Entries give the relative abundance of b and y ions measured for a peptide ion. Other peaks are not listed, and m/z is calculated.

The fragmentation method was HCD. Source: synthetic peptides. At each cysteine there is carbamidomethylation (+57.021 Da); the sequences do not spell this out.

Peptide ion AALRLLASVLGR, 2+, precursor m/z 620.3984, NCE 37
    143.08 / 18 b2
    175.12 / 73 y1
    232.14 / 19 y2
    256.17 / 13 b3
    345.22 / 15 y3
    398.76 / 5 b8 2+
    412.27 / 34 b4
    444.29 / 7 y4
    492.82 / 12 y9 2+
    525.35 / 6 b5
    531.32 / 38 y5
    549.36 / 10 y10 2+
    584.88 / 7 y11 2+
    602.36 / 86 y6
    638.43 / 13 b6
    709.47 / 14 b7
    715.45 / 92 y7
    796.50 / 41 b8
    828.53 / 100 y8
    895.57 / 67 b9
    1008.66 / 26 b10
    1065.68 / 30 b11

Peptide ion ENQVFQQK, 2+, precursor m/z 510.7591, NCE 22
    147.11 / 8 y1
    244.09 / 9 b2
    275.17 / 13 y2
    372.15 / 9 b3
    389.22 / 12 y6 2+
    403.23 / 26 y3
    446.24 / 4 y7 2+
    471.22 / 7 b4
    550.30 / 100 y4
    618.29 / 4 b5
    649.37 / 34 y5
    777.43 / 17 y6
    874.41 / 1 b7

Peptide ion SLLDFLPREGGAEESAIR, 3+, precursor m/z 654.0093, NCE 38
    175.12 / 24 y1
    201.12 / 46 b2
    288.20 / 2 y2
    314.21 / 2 b3
    359.24 / 2 y3
    429.23 / 4 b4
    446.27 / 15 y4
    575.31 / 10 y5
    576.30 / 3 b5
    587.79 / 3 y11 2+
    636.32 / 60 y12 2+
    692.86 / 24 y13 2+
    693.36 / 14 b13 2+
    704.36 / 2 y6
    757.88 / 3 b14 2+
    766.40 / 100 y14 2+
    775.39 / 2 y7
    823.91 / 69 y15 2+
    832.42 / 3 y8
    880.45 / 64 y16 2+
    889.44 / 12 y9
    1018.48 / 10 y10

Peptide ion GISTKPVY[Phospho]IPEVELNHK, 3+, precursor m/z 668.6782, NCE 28
    147.11 / 4 y1
    171.11 / 14 b2
    258.14 / 3 b3
    284.17 / 5 y2
    359.19 / 1 b4
    370.21 / 6 y6 2+
    398.21 / 8 y3
    463.72 / 19 b8 2+
    483.26 / 100 y8 2+
    487.29 / 4 b5
    511.30 / 11 y4
    539.80 / 2 y9 2+
    568.79 / 5 b10 2+
    633.31 / 5 b11 2+
    640.34 / 22 y5
    683.41 / 12 b7
    739.41 / 48 y6
    759.37 / 17 y12 2+
    823.42 / 6 y13 2+
    868.45 / 15 y7
    917.46 / 15 y15 2+
    926.44 / 56 b8
    929.46 / 4 b16 2+
    965.51 / 84 y8
    1039.52 / 53 b9
    1078.59 / 1 y9
    1265.62 / 5 b11
    1517.74 / 2 y12

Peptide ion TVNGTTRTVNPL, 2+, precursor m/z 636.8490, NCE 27
    132.10 / 4 y1
    201.12 / 24 b2
    229.15 / 100 y2
    315.17 / 6 b3
    343.20 / 15 y3
    536.79 / 5 y10 2+
    730.38 / 7 b7
    800.46 / 10 y7
    901.51 / 6 y8
    930.50 / 22 b9
    958.53 / 15 y9
    1044.54 / 77 b10
    1072.57 / 60 y10

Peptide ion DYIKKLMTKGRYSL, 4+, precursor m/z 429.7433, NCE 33
    132.10 / 85 y1
    219.13 / 13 y2
    279.10 / 48 b2
    356.87 / 2 y9 3+
    362.21 / 22 y6 2+
    392.18 / 4 b3
    399.57 / 6 y10 3+
    412.73 / 39 y7 2+
    442.26 / 54 y11 3+
    445.59 / 9 b11 3+
    478.26 / 68 y8 2+
    479.96 / 94 y12 3+
    499.95 / 13 b12 3+
    528.96 / 18 b13 3+
    534.31 / 37 y13 3+
    534.80 / 50 y9 2+
    538.30 / 17 y4
    589.83 / 12 b10 2+
    595.32 / 94 y5
    598.84 / 100 y10 2+
    648.37 / 5 b5
    662.89 / 96 y11 2+
    667.88 / 6 b11 2+
    719.43 / 10 y12 2+
    723.41 / 32 y6
    761.46 / 5 b6
    824.46 / 35 y7
    955.50 / 22 y8
    1068.59 / 13 y9

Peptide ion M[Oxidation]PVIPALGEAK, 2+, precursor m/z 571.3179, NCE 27
    147.11 / 4 y1
    218.15 / 9 y2
    245.10 / 17 b2
    343.20 / 5 y7 2+
    344.16 / 26 b3
    404.21 / 4 y4
    457.25 / 24 b4
    497.80 / 8 y10 2+
    517.30 / 7 y5
    554.30 / 2 b5
    588.34 / 3 y6
    685.39 / 100 y7
    738.42 / 1 b7
    798.47 / 27 y8
    897.54 / 18 y9
    924.49 / 3 b9
    994.59 / 12 y10

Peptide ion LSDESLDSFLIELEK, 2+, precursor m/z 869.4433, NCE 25
    147.11 / 11 y1
    201.12 / 20 b2
    276.16 / 16 y2
    316.15 / 22 b3
    389.24 / 25 y3
    445.19 / 31 b4
    518.28 / 59 y4
    532.22 / 24 b5
    631.37 / 29 y5
    645.31 / 15 b6
    647.35 / 2 y11 2+
    711.87 / 1 y12 2+
    744.45 / 29 y6
    760.34 / 15 b7
    769.39 / 4 y13 2+
    812.90 / 6 y14 2+
    847.37 / 5 b8
    891.52 / 24 y7
    978.55 / 44 y8
    994.44 / 9 b9
    1093.58 / 100 y9
    1107.52 / 11 b10
    1206.66 / 43 y10
    1220.60 / 8 b11
    1293.69 / 59 y11
    1349.65 / 5 b12
    1422.74 / 12 y12
    1462.73 / 3 b13
    1537.76 / 19 y13
    1591.77 / 1 b14
    1624.80 / 9 y14